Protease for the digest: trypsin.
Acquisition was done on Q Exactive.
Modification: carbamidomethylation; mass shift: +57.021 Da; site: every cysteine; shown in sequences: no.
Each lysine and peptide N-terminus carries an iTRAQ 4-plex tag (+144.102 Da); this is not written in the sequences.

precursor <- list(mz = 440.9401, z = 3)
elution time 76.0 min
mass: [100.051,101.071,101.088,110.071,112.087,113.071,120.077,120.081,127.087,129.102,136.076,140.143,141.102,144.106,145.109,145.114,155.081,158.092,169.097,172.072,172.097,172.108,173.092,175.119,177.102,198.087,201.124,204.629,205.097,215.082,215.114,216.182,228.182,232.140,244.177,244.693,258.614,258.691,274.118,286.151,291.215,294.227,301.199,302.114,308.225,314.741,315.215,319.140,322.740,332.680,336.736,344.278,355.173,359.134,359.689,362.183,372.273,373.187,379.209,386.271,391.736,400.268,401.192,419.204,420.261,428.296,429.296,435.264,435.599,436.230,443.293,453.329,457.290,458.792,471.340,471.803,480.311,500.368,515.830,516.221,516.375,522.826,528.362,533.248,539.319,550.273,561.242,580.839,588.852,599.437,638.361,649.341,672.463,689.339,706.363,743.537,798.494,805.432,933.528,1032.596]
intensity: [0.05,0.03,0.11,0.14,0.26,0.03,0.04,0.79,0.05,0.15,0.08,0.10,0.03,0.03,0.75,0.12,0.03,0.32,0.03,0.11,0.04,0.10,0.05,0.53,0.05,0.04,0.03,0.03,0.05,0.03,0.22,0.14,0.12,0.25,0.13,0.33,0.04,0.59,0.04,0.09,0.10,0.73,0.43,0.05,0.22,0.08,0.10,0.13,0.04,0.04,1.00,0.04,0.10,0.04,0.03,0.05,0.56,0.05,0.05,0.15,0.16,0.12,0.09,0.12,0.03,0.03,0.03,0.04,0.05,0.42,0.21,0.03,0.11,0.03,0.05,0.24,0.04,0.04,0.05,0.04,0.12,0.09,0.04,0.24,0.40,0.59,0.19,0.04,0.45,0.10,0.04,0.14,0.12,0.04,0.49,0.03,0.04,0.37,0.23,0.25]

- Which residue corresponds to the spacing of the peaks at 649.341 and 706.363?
  The gap comes to 57.022. The residue that fits is glycine (G), residue mass 57.021.

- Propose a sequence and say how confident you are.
  VKVGVNGFGR [99%]

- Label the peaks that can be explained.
  112.087  imm(R-NH3)
120.081  imm(F)
145.109  cleaved tag
158.092  y(1)-NH3
172.072  internal NG
175.119  y(1)
177.102  internal GF-CO
205.097  internal GF
215.114  y(2)-NH3
216.182  a(1)
232.140  y(2)
244.177  b(1)
258.691  b(2)^2
308.225  b(3)^2
319.140  internal NGF
336.736  b(4)^2
344.278  internal KV-CO
362.183  y(3)-NH3
372.273  internal KV
379.209  y(3)
386.271  b(5)^2
419.204  y(4)-NH3
429.296  internal KVG
435.264  precursor-NH3^3
435.599  precursor-NH3^3+i
436.230  y(4)
443.293  b(6)^2
471.803  b(7)^2
516.375  b(2)
528.362  internal KVGV
533.248  y(5)-NH3
539.319  y(9)^2
550.273  y(5)
649.341  y(6)
672.463  b(4)
689.339  y(7)-NH3
706.363  y(7)
805.432  y(8)

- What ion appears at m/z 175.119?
  Ion: y(1). m/z: 175.119. Corresponds to the last residue (R), charge 1+.

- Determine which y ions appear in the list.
  y1, y2, y3, y4, y5, y6, y7, y8 and y9.